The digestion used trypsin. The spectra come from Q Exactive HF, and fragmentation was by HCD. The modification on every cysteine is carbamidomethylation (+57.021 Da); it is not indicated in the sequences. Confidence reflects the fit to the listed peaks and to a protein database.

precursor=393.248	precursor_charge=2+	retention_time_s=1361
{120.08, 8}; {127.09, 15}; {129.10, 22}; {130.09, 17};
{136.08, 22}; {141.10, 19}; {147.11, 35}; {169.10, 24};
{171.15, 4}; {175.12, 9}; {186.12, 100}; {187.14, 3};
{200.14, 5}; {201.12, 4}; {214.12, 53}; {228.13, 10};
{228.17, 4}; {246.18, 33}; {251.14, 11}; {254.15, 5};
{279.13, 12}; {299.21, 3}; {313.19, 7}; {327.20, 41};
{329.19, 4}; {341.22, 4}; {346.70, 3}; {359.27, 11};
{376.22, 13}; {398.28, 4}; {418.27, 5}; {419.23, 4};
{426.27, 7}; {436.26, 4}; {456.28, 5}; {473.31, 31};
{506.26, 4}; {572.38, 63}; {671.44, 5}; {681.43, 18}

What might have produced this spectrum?
NVVLGGVK [0.99]

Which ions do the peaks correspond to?
129.10 = y1-H2O, 130.09 = y1-NH3, 147.11 = y1, 186.12 = a2, 214.12 = b2, 228.13 = LGG internal, 228.17 = y2-H2O, 246.18 = y2, 313.19 = b3, 327.20 = VLGG internal, 398.28 = a4, 426.27 = b4, 456.28 = y5-NH3, 473.31 = y5, 572.38 = y6, 671.44 = y7

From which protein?
E1 ubiquitin-activating enzyme (LOC116294644, A0A6P8HP33, Actinia tenebrosa), residues 96 to 103.

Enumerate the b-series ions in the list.
b2, b3 and b4.

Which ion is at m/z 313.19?
m/z 313.19, ion b3, the first 3 residues (NVV), charge 1+.

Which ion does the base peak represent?
m/z 186.12 is due to a2, that is, the first 2 residues (NV), charge 1+, minus CO.